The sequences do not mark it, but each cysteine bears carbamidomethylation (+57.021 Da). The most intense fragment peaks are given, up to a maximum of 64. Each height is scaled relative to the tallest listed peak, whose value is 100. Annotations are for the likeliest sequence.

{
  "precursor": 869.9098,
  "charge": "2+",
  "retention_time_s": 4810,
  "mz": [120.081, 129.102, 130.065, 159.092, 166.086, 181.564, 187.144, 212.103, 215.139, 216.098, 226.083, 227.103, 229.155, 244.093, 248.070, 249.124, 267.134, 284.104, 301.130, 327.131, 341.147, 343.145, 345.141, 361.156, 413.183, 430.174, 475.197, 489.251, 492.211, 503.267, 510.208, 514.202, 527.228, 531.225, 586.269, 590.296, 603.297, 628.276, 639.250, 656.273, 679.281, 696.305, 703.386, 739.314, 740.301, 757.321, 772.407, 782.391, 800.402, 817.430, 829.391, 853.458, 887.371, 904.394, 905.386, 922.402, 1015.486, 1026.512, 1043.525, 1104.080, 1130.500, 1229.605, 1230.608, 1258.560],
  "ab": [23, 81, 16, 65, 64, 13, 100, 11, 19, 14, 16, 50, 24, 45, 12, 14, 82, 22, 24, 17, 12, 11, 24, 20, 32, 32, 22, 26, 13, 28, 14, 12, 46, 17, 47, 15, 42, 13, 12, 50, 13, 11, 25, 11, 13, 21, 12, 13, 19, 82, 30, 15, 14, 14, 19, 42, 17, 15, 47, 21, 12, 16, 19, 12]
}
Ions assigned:
- 166.086: y1 +F
- 267.134: y2 +T
- 696.305: y5 +WNE
- 922.402: y7 +PE
- 215.139: b2 +TI
- 503.267: b4 +KC
- 590.296: b5 +S
- 703.386: b6 +L
- 817.430: b7 +N
- 1043.525: b9 +PE
- 1229.605: b10 +W
- 249.124: y2-H2O
- 492.211: y4-H2O
- 679.281: y5-NH3
- 904.394: y7-H2O
- 905.386: y7-NH3
- 800.402: b7-NH3
- 1026.512: b9-NH3
- 187.144: a2
- 212.103: int NP
- 216.098: int NE-CO
- 226.083: int NE-H2O
- 227.103: int PE
- 244.093: int NE
- 248.070: int CS
- 301.130: int WN
- 327.131: int NET-H2O
- 341.147: int NPE
- 343.145: int CSL-H2O
- 345.141: int NET
- 361.156: int CSL
- 413.183: int PEW
- 430.174: int EWN
- 475.197: int CSLN
- 489.251: int IKCS
- 527.228: int NPEW
- 531.225: int WNET
- 656.273: int PEWNE
- 757.321: int PEWNET
- 120.081: immonium F
- 159.092: immonium W
- 1230.608: b10 isotope
Match: TIKCSLNPEWNETF (prob. 99%)
Mods: only the fixed ones; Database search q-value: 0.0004; Species: Homo sapiens; Measured neutral mass: 1737.805 Da; Residues whose order the peaks leave open: T1-I2, K3-C4, P8-E9, N11-E12

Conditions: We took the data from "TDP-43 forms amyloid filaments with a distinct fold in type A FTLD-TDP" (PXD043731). Organism of origin: Homo sapiens. Digestion enzyme: chymotrypsin. The fragmentation method was HCD, and the measurements were made on Orbitrap Eclipse.